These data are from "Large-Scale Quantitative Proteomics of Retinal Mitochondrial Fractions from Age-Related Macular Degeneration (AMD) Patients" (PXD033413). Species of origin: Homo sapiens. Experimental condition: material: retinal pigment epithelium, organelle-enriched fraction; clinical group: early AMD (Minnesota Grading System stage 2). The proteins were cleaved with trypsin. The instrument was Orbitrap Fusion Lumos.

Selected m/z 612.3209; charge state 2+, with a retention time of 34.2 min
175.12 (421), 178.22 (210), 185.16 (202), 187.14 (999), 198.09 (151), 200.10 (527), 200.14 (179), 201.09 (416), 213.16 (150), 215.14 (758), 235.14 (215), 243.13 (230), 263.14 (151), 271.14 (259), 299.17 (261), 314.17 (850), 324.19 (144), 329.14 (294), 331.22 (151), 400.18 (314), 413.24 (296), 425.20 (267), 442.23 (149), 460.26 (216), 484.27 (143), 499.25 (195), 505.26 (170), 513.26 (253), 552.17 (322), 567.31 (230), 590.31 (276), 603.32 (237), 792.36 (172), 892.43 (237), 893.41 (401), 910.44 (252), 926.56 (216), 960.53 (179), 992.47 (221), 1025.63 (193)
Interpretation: TLVTFSDERR (secure)
Mods: none
Molecular formula: C52H86N16O18
Theoretical neutral mass: 1222.6306 Da
Mass error: -2.7 ppm
Share of listed intensity explained: 37%
Backbone bonds with an ion: 5 of 9
Taxon: Homo sapiens
Order not shown by the fragments: T1-L2, T4-D7
Labelled peaks:
175.12 421 y1+
178.22 210 none
185.16 202 none
187.14 999 a2+
198.09 151 none
200.10 527 none
200.14 179 none
201.09 416 none
213.16 150 none
215.14 758 b2+
235.14 215 none
243.13 230 none
263.14 151 none
271.14 259 none
299.17 261 none
314.17 850 none
324.19 144 none
329.14 294 none
331.22 151 y2+
400.18 314 none
413.24 296 none
425.20 267 none
442.23 149 none
460.26 216 y3+
484.27 143 none
499.25 195 none
505.26 170 y8++
513.26 253 none
552.17 322 none
567.31 230 none
590.31 276 none
603.32 237 precursor-H2O++
792.36 172 y6-NH3+
892.43 237 y7-H2O+
893.41 401 b8+
910.44 252 y7+
926.56 216 none
960.53 179 none
992.47 221 y8-NH3+
1025.63 193 none